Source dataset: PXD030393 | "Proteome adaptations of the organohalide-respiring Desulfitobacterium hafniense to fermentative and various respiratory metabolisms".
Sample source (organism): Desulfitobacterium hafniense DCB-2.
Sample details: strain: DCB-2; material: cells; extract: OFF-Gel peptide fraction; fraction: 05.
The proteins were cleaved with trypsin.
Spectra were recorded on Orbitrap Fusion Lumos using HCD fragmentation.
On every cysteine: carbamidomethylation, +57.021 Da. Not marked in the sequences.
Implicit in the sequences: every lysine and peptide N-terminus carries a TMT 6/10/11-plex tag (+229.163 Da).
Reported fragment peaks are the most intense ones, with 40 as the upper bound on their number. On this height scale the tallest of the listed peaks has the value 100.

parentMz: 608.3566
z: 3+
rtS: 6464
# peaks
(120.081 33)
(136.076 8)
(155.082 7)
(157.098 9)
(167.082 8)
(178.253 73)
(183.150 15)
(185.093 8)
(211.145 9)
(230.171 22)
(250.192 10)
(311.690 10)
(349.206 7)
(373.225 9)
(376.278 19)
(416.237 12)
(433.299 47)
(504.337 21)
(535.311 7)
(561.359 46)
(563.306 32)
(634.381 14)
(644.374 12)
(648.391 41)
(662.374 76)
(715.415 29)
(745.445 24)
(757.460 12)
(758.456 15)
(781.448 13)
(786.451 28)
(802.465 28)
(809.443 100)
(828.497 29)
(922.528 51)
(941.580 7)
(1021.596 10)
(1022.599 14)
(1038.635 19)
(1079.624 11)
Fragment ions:
376.28 → y1 +K
433.30 → y2 +G
504.34 → y3 +A
561.36 → y4 +G
648.39 → y5 +S
745.45 → y6 +P
373.23 → y6^2
802.47 → y7 +G
416.24 → b2 +GE
563.31 → b3 +F
662.37 → b4 +V
809.44 → b5 +F
922.53 → b6 +L
1021.60 → b7 +V
535.31 → a3
634.38 → a4
781.45 → a5
155.08 → int GP
157.10 → int VG
167.08 → int PS-H2O
185.09 → int PS
120.08 → imm(F)
230.17 → cleaved tag
Peptide candidates:
- GEFVFLVGPSGAGK | 0.99
Monoisotopic mass: 1822.0395 Da; Error: +4.7 ppm; Matched intensity: 67%; Bond coverage: 12 of 13; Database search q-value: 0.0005; From protein: Cell division ATP-binding protein FtsE (ftsE, B8FYY5); Taxon: Desulfitobacterium hafniense
Apparently also in the isolation window: GGLTTGAPIALEIINR [z=3] - y5 644.37, y6 757.46, y7 828.50, y8 941.58, y9 1038.64